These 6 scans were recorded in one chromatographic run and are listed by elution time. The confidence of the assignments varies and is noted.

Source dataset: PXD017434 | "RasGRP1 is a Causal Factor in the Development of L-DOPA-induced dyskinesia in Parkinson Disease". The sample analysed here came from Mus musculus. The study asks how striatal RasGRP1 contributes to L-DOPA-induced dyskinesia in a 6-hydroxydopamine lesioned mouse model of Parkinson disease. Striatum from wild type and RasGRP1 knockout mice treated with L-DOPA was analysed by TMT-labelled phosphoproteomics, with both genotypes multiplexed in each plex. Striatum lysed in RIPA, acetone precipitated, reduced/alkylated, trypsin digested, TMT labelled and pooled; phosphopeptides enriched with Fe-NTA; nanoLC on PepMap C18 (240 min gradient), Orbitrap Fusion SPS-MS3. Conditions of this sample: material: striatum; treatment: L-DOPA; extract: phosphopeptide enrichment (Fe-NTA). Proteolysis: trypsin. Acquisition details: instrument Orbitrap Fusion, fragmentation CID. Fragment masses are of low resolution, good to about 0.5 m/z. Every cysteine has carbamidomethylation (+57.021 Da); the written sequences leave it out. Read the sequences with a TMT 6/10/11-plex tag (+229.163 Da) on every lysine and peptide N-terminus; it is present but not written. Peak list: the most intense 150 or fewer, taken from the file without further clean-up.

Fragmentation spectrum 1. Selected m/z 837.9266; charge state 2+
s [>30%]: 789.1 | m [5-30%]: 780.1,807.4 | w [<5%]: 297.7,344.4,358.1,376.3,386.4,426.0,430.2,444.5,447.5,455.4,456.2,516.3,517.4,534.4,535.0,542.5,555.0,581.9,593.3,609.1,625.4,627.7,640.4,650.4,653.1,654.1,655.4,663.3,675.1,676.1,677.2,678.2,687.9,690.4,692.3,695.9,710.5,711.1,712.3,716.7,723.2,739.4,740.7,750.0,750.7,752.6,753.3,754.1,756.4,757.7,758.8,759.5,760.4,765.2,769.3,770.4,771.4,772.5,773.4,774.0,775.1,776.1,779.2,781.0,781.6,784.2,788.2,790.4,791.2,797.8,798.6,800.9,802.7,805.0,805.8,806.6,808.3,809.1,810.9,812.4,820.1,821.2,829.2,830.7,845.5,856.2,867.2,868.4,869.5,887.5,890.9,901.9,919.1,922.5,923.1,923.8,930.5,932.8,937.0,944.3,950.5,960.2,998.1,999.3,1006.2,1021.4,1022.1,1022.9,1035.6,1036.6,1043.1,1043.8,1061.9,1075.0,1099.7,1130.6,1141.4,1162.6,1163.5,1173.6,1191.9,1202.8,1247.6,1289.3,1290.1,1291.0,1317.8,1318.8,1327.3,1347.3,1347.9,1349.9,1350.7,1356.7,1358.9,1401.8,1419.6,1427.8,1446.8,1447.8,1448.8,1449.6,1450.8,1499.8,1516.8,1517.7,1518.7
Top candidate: RSS(ph)LDGSESAK
Chance of being right: 50%
Lower-ranked matches: RS(ph)SLDGSESAK [40%]
The site of the modification is ambiguous.
Protein match: Probable G-protein coupled receptor 162 (Gpr162, Q3UN16)
Fragment ions (first sequence): 807.4: y6, 868.4: b5, 655.4: b4-H3PO4, 789.1: prec-H3PO4++, 829.2: prec-H2O++, 808.3: y6 iso1, 869.5: b5 iso1

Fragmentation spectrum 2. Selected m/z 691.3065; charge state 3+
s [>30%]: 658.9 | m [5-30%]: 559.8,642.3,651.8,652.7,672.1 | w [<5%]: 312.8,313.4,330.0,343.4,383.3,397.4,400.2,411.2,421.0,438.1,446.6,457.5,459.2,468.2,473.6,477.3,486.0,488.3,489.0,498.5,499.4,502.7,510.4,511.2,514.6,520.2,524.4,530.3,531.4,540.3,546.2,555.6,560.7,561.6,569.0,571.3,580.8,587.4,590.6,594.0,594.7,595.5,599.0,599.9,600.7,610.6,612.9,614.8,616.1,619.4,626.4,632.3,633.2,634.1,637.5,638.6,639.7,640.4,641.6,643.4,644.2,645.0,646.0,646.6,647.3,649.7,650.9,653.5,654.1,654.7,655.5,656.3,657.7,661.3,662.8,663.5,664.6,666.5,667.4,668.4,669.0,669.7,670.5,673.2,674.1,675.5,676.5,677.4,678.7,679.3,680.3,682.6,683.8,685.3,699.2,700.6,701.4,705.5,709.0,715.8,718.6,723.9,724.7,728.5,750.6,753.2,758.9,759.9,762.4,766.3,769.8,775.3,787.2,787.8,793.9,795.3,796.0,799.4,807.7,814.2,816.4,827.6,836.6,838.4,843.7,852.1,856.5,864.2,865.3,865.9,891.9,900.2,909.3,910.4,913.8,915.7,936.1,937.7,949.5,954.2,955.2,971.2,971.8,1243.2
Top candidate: CSLQREDS(ph)DGGTGGPAR
Chance of being right: 85%
Lower-ranked matches: CS(ph)LQREDSDGGTGGPAR [5%]
The site of the modification is ambiguous.
Share of listed intensity explained: 51% | Protein match: Tetratricopeptide repeat protein 9B (Ttc9b, Q9D6E4)
Fragment ions (first sequence): 672.1: y8, 559.8: b7++, 594.7: b8-H3PO4++, 651.8: b9-H3PO4++, 658.9: prec-H3PO4+++, 685.3: prec-H2O+++, 673.2: y8 iso1

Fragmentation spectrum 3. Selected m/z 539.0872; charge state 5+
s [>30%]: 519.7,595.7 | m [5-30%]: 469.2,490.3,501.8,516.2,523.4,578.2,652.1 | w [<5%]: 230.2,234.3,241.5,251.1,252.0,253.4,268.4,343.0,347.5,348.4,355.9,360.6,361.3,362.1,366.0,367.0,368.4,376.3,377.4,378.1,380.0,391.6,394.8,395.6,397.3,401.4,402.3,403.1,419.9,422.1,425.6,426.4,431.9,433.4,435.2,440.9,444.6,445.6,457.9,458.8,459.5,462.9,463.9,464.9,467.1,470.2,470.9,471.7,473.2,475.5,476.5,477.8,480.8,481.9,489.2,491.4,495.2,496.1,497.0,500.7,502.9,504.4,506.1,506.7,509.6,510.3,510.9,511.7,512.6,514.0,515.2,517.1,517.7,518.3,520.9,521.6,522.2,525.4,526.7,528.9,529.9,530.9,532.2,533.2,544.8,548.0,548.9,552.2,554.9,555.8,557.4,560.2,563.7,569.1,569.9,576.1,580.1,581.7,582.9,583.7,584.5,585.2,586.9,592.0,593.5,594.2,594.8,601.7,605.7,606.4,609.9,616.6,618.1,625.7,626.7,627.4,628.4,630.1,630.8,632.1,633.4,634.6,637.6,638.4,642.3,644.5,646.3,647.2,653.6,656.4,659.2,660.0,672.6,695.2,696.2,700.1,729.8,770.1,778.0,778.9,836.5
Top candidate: SKEEQELHDIHS(ph)TRSK
Chance of being right: 40%
Lower-ranked matches: SKEEQELHDIHSTRS(ph)K [35%]; SKEEQELHDIHST(ph)RSK [25%]
The site of the modification is ambiguous.
Protein match: Neuronal membrane glycoprotein M6-a (Gpm6a, P35802)
Fragment ions (first sequence): 501.8: y10+++, 530.9: b5++, 595.7: b6++, 652.1: b7++, 519.7: prec-H3PO4^5

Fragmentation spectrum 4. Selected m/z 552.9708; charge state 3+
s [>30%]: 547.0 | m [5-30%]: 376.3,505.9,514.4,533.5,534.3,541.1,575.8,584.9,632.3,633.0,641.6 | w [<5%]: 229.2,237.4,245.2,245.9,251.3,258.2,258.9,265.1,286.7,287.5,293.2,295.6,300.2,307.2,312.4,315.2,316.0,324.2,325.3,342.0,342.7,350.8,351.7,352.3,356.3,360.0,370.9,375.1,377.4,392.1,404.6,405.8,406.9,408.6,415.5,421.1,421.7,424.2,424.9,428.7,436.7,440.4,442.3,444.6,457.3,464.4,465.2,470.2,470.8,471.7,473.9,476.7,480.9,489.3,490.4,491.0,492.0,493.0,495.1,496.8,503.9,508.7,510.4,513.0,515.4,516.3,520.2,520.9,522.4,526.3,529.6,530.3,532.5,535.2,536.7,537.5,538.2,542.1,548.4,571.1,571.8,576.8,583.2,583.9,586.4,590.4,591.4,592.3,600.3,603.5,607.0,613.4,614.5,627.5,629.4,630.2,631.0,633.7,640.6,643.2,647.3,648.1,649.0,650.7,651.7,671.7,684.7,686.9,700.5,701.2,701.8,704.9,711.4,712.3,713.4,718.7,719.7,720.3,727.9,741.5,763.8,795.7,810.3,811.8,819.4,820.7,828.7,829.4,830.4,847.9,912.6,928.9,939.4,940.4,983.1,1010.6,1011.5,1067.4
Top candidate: SQS(ph)VVEAGTLK
Chance of being right: 55%
Lower-ranked matches: S(ph)QSVVEAGTLK [40%]
The site of the modification is ambiguous.
Protein match: Clavesin-1 (Clvs1, Q9D4C9)
Fragment ions (first sequence): 376.3: y1, 489.3: y2, 590.4: y3, 647.3: y4, 810.3: b5, 405.8: b5++, 470.2: b6++, 505.9: b7++, 584.9: b9++, 641.6: b10++, 629.4: y4-H2O, 350.8: y5-H2O++, 514.4: y8-H2O++, 575.8: b9-H2O++, 632.3: b10-H2O++, 547.0: prec-H2O+++, 377.4: y1 iso1, 490.4: y2 iso1, 591.4: y3 iso1

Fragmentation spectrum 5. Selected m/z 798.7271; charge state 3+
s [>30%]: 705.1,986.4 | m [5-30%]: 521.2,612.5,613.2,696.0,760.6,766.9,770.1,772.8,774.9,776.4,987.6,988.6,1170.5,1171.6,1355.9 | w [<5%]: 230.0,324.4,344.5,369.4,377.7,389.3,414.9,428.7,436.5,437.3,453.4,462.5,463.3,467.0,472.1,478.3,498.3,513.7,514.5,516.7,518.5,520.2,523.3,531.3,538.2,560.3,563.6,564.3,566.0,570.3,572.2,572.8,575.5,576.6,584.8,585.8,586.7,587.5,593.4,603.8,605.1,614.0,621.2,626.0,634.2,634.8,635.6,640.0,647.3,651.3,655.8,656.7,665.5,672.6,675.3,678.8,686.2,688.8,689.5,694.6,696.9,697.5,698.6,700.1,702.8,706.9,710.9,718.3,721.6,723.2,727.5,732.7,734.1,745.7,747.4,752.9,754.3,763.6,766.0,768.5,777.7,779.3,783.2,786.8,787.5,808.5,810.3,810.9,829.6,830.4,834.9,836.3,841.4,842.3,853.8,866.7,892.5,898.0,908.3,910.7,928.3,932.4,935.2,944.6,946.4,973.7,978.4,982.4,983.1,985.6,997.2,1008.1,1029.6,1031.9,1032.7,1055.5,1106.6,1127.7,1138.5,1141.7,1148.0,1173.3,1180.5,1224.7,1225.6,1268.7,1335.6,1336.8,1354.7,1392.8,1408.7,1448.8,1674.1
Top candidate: MGPSSSPIPSPSPS(ph)PTDSK
Chance of being right: 75%
Lower-ranked matches: MGPSSSPIPSPSPSPT(ph)DSK [20%]
The site of the modification is ambiguous.
Protein match: Protein kinase C gamma type (Prkcg, P63318)
Fragment ions (first sequence): 463.3: y2, 521.2: y7++, 1224.7: y9, 612.5: y9++, 705.1: y11++, 689.5: b5, 986.4: b8, 1170.5: b10, 603.8: y9-H2O++, 655.8: y11-H3PO4++, 696.0: y11-H2O++, 776.4: y5 or b6, 987.6: b8 iso1, 1225.6: y9 iso1

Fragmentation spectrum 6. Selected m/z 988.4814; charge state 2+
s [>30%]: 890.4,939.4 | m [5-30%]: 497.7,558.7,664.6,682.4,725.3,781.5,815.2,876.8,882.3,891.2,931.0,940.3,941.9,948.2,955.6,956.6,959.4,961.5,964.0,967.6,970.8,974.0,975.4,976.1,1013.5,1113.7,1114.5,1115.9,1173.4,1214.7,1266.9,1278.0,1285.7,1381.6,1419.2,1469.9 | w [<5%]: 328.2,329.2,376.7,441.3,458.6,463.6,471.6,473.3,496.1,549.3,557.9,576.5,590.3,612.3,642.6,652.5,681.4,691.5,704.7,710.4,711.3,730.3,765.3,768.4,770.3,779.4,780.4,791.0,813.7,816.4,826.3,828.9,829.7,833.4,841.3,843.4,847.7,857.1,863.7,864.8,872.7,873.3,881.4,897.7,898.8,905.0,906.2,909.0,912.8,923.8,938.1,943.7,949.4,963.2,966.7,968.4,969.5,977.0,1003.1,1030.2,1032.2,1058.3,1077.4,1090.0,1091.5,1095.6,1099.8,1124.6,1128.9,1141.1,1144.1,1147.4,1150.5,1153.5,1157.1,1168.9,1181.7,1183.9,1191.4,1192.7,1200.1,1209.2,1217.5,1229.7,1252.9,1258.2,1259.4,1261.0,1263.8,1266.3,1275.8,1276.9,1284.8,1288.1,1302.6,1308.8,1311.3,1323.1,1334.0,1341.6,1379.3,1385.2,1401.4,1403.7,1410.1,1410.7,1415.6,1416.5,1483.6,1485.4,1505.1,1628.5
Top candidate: VS(ph)VDSNLFVYS(ph)K
Chance of being right: 55%
Lower-ranked matches: VS(ph)VDS(ph)NLFVYSK [30%]; something unlisted [15%]
The site of the modification is ambiguous.
Protein match: DmX-like protein 2 (Dmxl2, Q8BPN8)
Fragment ions (first sequence): 1266.9: y8, 1381.6: y9, 329.2: b1, 710.4: b4, 967.6: y6-H3PO4, 612.3: b4-H3PO4, 779.4: b5-H2O, 1415.6: b10-H2O, 939.4: prec-H3PO4++, 711.3: b4 iso1, 968.4: y6-H3PO4 iso1, 1416.5: b10-H2O iso1